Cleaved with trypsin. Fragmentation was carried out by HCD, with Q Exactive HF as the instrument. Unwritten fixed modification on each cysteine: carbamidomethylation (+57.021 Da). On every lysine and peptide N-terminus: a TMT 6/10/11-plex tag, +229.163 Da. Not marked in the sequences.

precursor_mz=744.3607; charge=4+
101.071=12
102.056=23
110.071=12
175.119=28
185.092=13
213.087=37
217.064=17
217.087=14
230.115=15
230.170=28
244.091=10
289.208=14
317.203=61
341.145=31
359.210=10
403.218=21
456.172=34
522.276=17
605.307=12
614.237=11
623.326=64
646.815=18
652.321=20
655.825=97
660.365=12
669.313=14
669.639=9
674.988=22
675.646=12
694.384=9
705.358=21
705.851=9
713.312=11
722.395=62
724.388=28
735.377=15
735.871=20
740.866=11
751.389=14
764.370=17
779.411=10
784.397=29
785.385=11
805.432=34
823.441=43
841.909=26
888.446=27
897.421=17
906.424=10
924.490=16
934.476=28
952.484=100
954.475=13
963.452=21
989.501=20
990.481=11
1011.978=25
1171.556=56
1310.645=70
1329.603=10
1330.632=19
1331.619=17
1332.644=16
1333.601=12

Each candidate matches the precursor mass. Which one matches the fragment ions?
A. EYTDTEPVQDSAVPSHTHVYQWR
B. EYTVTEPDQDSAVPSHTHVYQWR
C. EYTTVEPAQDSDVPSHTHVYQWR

EYTVTEPDQDSAVPSHTHVYQWR, option B.

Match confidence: 0.99
Identified fragments: 952.484 b6, 655.825 y10 2+, 1310.645 y10, 623.326 b3, 722.395 b4, 823.441 b5, 213.087 internal PD, 456.172 internal PDQD, 805.432 b5-H2O, 341.145 internal PDQ, 784.397 y13 2+, 175.119 y1, 230.170 whole tag, 934.476 b6-H2O, 888.446 y6, 841.909 y14 2+, 1011.978 y17 2+, 102.056 imm E, 674.988 y17 3+, 705.358 y11 2+, 963.452 y16 2+, 989.501 y7, 652.321 y4, 646.815 y10-H2O 2+, 522.276 b2, 897.421 y15-NH3 2+, 924.490 a6, 751.389 y5, 185.092 internal PS, 101.071 imm Q, 110.071 imm H, 605.307 b3-H2O, 244.091 internal DQ, 359.210 b1